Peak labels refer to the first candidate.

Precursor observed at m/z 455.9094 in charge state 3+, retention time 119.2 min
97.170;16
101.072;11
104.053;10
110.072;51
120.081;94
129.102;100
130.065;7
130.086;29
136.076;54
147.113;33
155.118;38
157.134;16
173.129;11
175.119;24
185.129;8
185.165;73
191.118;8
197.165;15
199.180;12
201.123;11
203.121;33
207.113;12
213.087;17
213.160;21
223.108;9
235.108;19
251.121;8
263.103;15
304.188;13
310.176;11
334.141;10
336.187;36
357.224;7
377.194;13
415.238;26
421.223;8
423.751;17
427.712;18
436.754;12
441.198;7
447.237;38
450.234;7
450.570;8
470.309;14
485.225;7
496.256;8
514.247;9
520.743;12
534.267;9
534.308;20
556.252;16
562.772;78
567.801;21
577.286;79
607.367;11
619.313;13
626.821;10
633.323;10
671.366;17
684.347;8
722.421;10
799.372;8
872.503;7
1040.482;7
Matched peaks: 129.102 [y1-H2O]; 130.086 [y1-NH3]; 136.076 [immonium Y]; 147.113 [y1]; 185.165 [a2]; 213.160 [b2]; 310.176 [y2]; 427.712 [y6++]; 450.234 [prec-NH3+++]; 450.570 [prec-NH3+++ iso1]; 485.225 [y7++]; 496.256 [y3]; 520.743 [y8++]; 577.286 [y9++]; 626.821 [y10++]; 1040.482 [y8]
Proposed peptides:
1. LVLADSRDWYK - 99%
Mods: none
Chemical formula: C63H96N16O18
Theoretical neutral mass: 1364.7089 Da
Bond coverage: 8 of 10
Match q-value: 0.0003
Protein: Dystrophin, isoforms A/C/F/G/H (Dys, Q9VDW6)
Protein's organism: Drosophila melanogaster
Neutral mass: 1364.706 Da

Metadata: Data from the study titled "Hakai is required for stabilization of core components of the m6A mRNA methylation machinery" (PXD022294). Sample: Drosophila melanogaster. Sample conditions: strain: S2R+; material: cells; genotype: control knockdown (lacZ dsRNA). enzyme=trypsin. The instrument was Q Exactive Plus, and the fragmentation method was HCD.